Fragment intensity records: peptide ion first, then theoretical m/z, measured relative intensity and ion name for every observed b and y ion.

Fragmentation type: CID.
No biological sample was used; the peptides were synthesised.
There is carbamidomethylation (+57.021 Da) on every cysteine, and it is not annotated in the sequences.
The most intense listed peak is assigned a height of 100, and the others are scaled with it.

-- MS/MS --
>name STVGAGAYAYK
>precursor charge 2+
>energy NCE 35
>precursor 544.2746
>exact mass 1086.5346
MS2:
ion at 189.087, 11 <b2>
ion at 288.155, 4 <b3>
ion at 308.160, 1 <y5^2+>
ion at 310.176, 12 <y2>
ion at 336.671, 1 <y6^2+>
ion at 345.177, 6 <b4>
ion at 372.190, 1 <y7^2+>
ion at 381.213, 11 <y3>
ion at 400.701, 1 <y8^2+>
ion at 416.214, 17 <b5>
ion at 450.235, 80 <y9^2+>
ion at 473.235, 3 <b6>
ion at 500.759, 5 <y10^2+>
ion at 544.273, 1 <b7>
ion at 544.277, 1 <y4>
ion at 615.314, 10 <y5>
ion at 672.335, 78 <y6>
ion at 707.336, 3 <b8>
ion at 743.372, 26 <y7>
ion at 778.373, 5 <b9>
ion at 800.394, 100 <y8>
ion at 899.462, 47 <y9>
ion at 941.436, 7 <b10>
ion at 1000.510, 1 <y10>

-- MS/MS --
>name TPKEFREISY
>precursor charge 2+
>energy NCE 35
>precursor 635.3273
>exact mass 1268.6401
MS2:
ion at 182.081, 1 <y1>
ion at 199.108, 1 <b2>
ion at 269.113, 8 <y2>
ion at 302.160, 1 <b5^2+>
ion at 327.203, 3 <b3>
ion at 334.174, 1 <y5^2+>
ion at 380.211, 1 <b6^2+>
ion at 382.197, 1 <y3>
ion at 444.732, 3 <b7^2+>
ion at 456.245, 4 <b4>
ion at 472.230, 1 <y7^2+>
ion at 501.274, 24 <b8^2+>
ion at 511.240, 1 <y4>
ion at 536.277, 100 <y8^2+>
ion at 544.790, 19 <b9^2+>
ion at 584.803, 26 <y9^2+>
ion at 603.314, 4 <b5>
ion at 667.341, 3 <y5>
ion at 759.415, 2 <b6>
ion at 814.409, 17 <y6>
ion at 888.457, 2 <b7>
ion at 943.452, 22 <y7>
ion at 1001.541, 5 <b8>
ion at 1071.547, 8 <y8>
ion at 1088.573, 1 <b9>
ion at 1168.600, 1 <y9>

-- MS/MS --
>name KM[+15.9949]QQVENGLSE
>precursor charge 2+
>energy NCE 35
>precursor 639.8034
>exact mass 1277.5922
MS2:
ion at 235.092, 17 <y2>
ion at 276.138, 5 <b2>
ion at 316.165, 1 <b5^2+>
ion at 348.177, 2 <y3>
ion at 380.687, 1 <b6^2+>
ion at 404.196, 6 <b3>
ion at 405.198, 7 <y4>
ion at 466.219, 5 <b8^2+>
ion at 519.241, 8 <y5>
ion at 522.761, 11 <b9^2+>
ion at 532.255, 8 <b4>
ion at 566.277, 100 <b10^2+>
ion at 631.323, 86 <b5>
ion at 648.284, 7 <y6>
ion at 747.352, 7 <y7>
ion at 760.366, 17 <b6>
ion at 874.409, 11 <b7>
ion at 875.411, 6 <y8>
ion at 931.430, 8 <b8>
ion at 1003.469, 14 <y9>
ion at 1044.514, 41 <b9>
ion at 1131.546, 9 <b10>
ion at 1150.505, 6 <y10>

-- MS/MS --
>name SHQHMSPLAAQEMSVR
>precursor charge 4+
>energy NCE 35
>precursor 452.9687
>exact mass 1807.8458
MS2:
ion at 175.119, 4 <y1>
ion at 181.113, 1 <y3^2+>
ion at 225.098, 1 <b2>
ion at 245.611, 1 <b4^2+>
ion at 246.634, 6 <y4^2+>
ion at 269.118, 1 <b7^3+>
ion at 274.187, 7 <y2>
ion at 306.813, 1 <b8^3+>
ion at 311.132, 5 <b5^2+>
ion at 311.155, 5 <y5^2+>
ion at 330.492, 3 <b9^3+>
ion at 353.157, 1 <b3>
ion at 354.171, 35 <b10^3+>
ion at 354.648, 35 <b6^2+>
ion at 361.219, 42 <y3>
ion at 375.184, 15 <y6^2+>
ion at 396.857, 43 <b11^3+>
ion at 403.174, 3 <b7^2+>
ion at 410.703, 5 <y7^2+>
ion at 439.872, 94 <b12^3+>
ion at 446.221, 29 <y8^2+>
ion at 459.716, 7 <b8^2+>
ion at 483.552, 6 <b13^3+>
ion at 486.239, 1 <y13^3+>
ion at 490.216, 2 <b4>
ion at 492.260, 47 <y4>
ion at 495.235, 67 <b9^2+>
ion at 512.562, 7 <b14^3+>
ion at 528.926, 1 <y14^3+>
ion at 530.753, 100 <b10^2+>
ion at 545.585, 1 <b15^3+>
ion at 551.290, 1 <y10^2+>
ion at 574.612, 1 <y15^3+>
ion at 594.783, 48 <b11^2+>
ion at 594.806, 48 <y11^2+>
ion at 621.256, 58 <b5>
ion at 621.302, 58 <y5>
ion at 659.304, 73 <b12^2+>
ion at 660.326, 13 <y12^2+>
ion at 708.288, 1 <b6>
ion at 724.824, 2 <b13^2+>
ion at 749.361, 2 <y6>
ion at 817.874, 1 <b15^2+>
ion at 820.398, 1 <y7>
ion at 989.462, 1 <b9>
ion at 1060.499, 1 <b10>

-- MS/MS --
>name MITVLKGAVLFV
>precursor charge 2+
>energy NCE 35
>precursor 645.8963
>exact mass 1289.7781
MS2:
ion at 245.132, 6 <b2>
ion at 265.155, 33 <y2>
ion at 346.180, 4 <b3>
ion at 367.234, 1 <y7^2+>
ion at 372.228, 1 <b7^2+>
ion at 378.239, 15 <y3>
ion at 423.776, 1 <y8^2+>
ion at 445.248, 7 <b4>
ion at 457.281, 2 <b9^2+>
ion at 473.310, 1 <y9^2+>
ion at 477.307, 11 <y4>
ion at 513.823, 14 <b10^2+>
ion at 523.834, 5 <y10^2+>
ion at 548.344, 1 <y5>
ion at 558.332, 18 <b5>
ion at 580.376, 3 <y11^2+>
ion at 587.357, 100 <b11^2+>
ion at 605.366, 8 <y6>
ion at 686.427, 10 <b6>
ion at 733.461, 17 <y7>
ion at 743.448, 3 <b7>
ion at 814.486, 22 <b8>
ion at 846.545, 17 <y8>
ion at 913.554, 55 <b9>
ion at 945.613, 7 <y9>
ion at 1026.638, 85 <b10>
ion at 1046.661, 29 <y10>
ion at 1159.745, 1 <y11>
ion at 1173.706, 6 <b11>

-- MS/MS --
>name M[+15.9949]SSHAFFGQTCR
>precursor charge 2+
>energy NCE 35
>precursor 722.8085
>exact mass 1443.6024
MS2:
ion at 235.075, 4 <b2>
ion at 322.107, 2 <b3>
ion at 335.150, 3 <y2>
ion at 339.139, 1 <b6^2+>
ion at 436.197, 9 <y3>
ion at 441.184, 7 <b8^2+>
ion at 458.211, 1 <y7^2+>
ion at 459.166, 11 <b4>
ion at 493.729, 1 <y8^2+>
ion at 530.203, 24 <b5>
ion at 555.737, 1 <b10^2+>
ion at 562.259, 24 <y9^2+>
ion at 564.256, 7 <y4>
ion at 605.775, 25 <y10^2+>
ion at 621.277, 51 <y5>
ion at 649.291, 17 <y11^2+>
ion at 677.271, 45 <b6>
ion at 768.346, 61 <y6>
ion at 824.340, 24 <b7>
ion at 881.361, 4 <b8>
ion at 915.414, 100 <y7>
ion at 986.451, 72 <y8>
ion at 1009.420, 8 <b9>
ion at 1110.467, 2 <b10>
ion at 1123.510, 18 <y9>
ion at 1210.542, 5 <y10>
ion at 1270.498, 4 <b11>
ion at 1297.574, 4 <y11>